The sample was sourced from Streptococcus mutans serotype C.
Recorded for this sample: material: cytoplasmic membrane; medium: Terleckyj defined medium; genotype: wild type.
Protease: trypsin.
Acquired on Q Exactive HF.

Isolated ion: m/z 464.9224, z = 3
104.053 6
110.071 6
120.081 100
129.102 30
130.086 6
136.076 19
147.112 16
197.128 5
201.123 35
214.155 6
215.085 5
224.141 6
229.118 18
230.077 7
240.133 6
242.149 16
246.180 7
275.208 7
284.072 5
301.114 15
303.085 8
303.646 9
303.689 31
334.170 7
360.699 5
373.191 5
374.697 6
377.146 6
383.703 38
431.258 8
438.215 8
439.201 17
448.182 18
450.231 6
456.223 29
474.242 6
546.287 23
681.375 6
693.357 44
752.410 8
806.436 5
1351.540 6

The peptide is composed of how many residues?
12 residues.

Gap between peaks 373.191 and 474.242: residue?
Difference 101.051, in line with threonine (T) (residue mass 101.048).

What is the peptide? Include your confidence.
QLMTILFDNAVK
Confidence: confident

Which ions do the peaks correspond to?
147.112	y1
246.180	y2
431.258	y4
546.287	y5
693.357	y6
806.436	y7
242.149	b2
373.191	b3
474.242	b4
129.102	y1-H2O
130.086	y1-NH3
224.141	b2-H2O
456.223	b4-H2O
214.155	a2
230.077	internal DN
301.114	internal DNA
377.146	internal FDN
448.182	internal FDNA
104.053	imm M
120.081	imm F